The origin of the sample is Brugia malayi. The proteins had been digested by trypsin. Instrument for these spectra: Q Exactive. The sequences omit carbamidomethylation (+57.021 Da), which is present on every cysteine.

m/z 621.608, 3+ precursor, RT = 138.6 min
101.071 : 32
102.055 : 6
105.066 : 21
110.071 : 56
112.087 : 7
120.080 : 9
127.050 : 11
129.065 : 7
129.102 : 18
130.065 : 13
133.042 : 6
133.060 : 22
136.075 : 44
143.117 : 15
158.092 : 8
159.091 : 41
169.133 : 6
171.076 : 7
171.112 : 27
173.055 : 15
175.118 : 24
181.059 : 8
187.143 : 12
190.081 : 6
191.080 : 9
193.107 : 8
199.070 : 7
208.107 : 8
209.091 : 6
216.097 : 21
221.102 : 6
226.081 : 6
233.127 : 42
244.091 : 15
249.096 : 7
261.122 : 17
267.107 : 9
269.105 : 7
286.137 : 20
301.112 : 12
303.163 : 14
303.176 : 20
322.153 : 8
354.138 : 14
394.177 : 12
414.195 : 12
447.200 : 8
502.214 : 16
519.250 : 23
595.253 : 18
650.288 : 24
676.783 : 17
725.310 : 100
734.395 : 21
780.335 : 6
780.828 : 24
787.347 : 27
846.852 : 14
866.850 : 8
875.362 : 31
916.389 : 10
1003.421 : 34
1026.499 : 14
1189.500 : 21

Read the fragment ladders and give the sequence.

The precursor has m/z 621.608 and charge 3+, which gives a neutral mass of 1861.802 Da.

y ladder, starting at 19.018 for water plus a proton, read from the C-terminus:
y1 175.118: +156.100 = R
y2 303.176: +128.058 = Q
y4 519.250: +216.074 = a gap, perhaps D + T, or E + S
y5 650.288: +131.038 = M
y6 787.347: +137.059 = H
y7 916.389: +129.042 = E
y8 1003.421: +87.032 = S
y9 1189.500: +186.079 = W
From the last y ion to the intact peptide (MH+): 673.31 = an unresolved gap

Stepping through the b ions from the N-terminus, beginning from a proton (1.007):
b2 171.112: +170.105 = a gap, perhaps A + V, or G + L/I
b3 286.137: +115.025 = D
b4 414.195: +128.058 = Q

b 414.195 plus y 1189.500 differs from the neutral mass plus two protons by 260.12 = a gap, perhaps L/I + M(+15.99), or P + Y

Sequence with mass gaps: (170.105 Da)DQ(260.12 Da)WSEHM(216.074 Da)QR.

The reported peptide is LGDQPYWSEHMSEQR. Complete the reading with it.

Gap 170.105 -> LG (170.106)
Gap 260.12 -> PY (260.116)
Gap 216.074 -> SE (216.075)
Peptide mass: 1861.805 Da (calculated).

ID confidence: confident
Peak assignments:
| m/z | ion |
|---|---|
| 725.310 | y11^2 |
| 110.071 | imm. H |
| 136.075 | imm. Y |
| 233.127 | internal-PY-CO |
| 159.091 | imm. W |
| 1003.421 | y8 |
| 101.071 | imm. Q |
| 875.362 | y14^2 |
| 171.112 | b2 |
| 787.347 | y6 |
| 175.118 | y1 |
| 650.288 | y5 |
| 780.828 | b13^2 |
| 519.250 | y4 |
| 216.097 | internal-DQ-CO |
| 1189.500 | y9 |
| 303.176 | y2 |
| 286.137 | b3 |
| 595.253 | y9^2 |
| 676.783 | y10^2 |
| 261.122 | internal-PY |
| 502.214 | y8^2 |
| 143.117 | a2 |
| 244.091 | internal-DQ |
| 173.055 | internal-GD |
| 354.138 | internal-SEH |
| 846.852 | y13^2 |
| 414.195 | b4 |
| 301.112 | internal-GDQ |
| 394.177 | y6^2 |
| 916.389 | y7 |
| 267.107 | internal-EH |
| 866.850 | y14-NH3^2 |
| 158.092 | y1-NH3 |
| 447.200 | internal-PYW |
| 249.096 | internal-EH-H2O |
| 112.087 | imm. R-NH3 |
| 269.105 | internal-HM |
| 780.335 | y12-H2O^2 |
| 102.055 | imm. E |